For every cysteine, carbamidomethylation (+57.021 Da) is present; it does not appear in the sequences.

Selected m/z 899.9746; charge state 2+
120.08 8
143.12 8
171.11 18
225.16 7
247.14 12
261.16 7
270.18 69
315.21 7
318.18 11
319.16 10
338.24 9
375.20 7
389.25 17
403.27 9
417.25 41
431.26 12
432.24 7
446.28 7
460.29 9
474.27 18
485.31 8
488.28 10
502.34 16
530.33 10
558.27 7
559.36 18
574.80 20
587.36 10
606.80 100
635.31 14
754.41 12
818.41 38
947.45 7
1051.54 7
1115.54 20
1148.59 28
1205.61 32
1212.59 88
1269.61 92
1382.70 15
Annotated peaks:
319.16 y(3)
432.24 y(4)
818.41 y(8)
947.45 y(9)
1115.54 y(11)
558.27 y(11)++
1212.59 y(12)
606.80 y(12)++
1269.61 y(13)
635.31 y(13)++
1382.70 y(14)
171.11 b(2)
270.18 b(3)
417.25 b(4)
530.33 b(5)
587.36 b(6)
754.41 y(8)-CH4SO
1051.54 y(11)-CH4SO
1148.59 y(12)-CH4SO
574.80 y(12)-CH4SO++
1205.61 y(13)-CH4SO
143.12 a(2)
389.25 a(4)
502.34 a(5)
559.36 a(6)
247.14 int VF
261.16 int FL
318.18 int FLG
120.08 immonium F
Best candidate: GIVFLGPPAEPM[Oxidation]AALGDK
Est. probability: 99%
Calculated monoisotopic mass: 1797.9335 Da
Precursor mass error: +0.6 ppm
Bond coverage: 10 of 17
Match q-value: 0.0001
Taxon: Marchantia polymorpha
Measured neutral mass: 1797.935 Da

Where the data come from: In terms of species, the sample is from Marchantia polymorpha. Enzyme used for proteolysis: trypsin. Instrument used: Q Exactive Plus. Fragmentation used: HCD.